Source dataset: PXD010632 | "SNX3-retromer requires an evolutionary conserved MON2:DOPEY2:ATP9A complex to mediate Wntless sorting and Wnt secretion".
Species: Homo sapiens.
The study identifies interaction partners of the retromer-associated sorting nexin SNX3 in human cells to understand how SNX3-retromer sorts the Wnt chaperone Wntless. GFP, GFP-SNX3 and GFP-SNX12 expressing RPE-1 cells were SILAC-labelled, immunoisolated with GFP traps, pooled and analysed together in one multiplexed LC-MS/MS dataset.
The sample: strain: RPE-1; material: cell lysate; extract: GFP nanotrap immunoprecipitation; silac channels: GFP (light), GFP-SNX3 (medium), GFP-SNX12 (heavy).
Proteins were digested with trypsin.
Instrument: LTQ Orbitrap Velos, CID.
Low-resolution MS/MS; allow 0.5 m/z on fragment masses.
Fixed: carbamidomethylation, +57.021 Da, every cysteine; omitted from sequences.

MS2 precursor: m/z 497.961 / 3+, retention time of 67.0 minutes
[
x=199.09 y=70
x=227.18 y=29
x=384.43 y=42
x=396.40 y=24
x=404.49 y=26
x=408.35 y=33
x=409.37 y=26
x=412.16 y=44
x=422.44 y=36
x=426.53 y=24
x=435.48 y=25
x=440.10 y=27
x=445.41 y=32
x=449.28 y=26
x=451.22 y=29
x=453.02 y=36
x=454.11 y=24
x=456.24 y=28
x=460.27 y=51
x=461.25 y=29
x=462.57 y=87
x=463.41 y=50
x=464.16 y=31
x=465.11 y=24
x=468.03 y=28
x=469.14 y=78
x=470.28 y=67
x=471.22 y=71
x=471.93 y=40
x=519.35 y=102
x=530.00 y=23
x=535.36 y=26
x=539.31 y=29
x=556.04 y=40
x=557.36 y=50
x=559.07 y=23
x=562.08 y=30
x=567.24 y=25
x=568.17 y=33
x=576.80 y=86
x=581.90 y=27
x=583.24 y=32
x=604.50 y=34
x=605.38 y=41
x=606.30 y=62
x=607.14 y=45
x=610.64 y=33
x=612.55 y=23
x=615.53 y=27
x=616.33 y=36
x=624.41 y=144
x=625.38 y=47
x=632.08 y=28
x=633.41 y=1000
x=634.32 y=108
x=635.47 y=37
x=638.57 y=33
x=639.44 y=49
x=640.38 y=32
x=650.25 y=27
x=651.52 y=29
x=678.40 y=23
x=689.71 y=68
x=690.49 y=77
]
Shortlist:
1) LILDK[+8.0142]DK[+8.0142]YQFGK[+8.0142], 0.99
Chemical formula: C51[13C]18H110N10[15N]6O19 | Explained intensity: 38% | Protein: Unconventional myosin-Va (MYO5A, Q9Y4I1) | Measured neutral mass: 1490.861 Da | Order not fixed by the main ion series: K5-K7, Y8-K12
Marked peaks:
650.25 → y5
519.35 → y8²⁺
576.80 → y9²⁺
633.41 → y10²⁺
227.18 → b2
624.41 → y10-H2O²⁺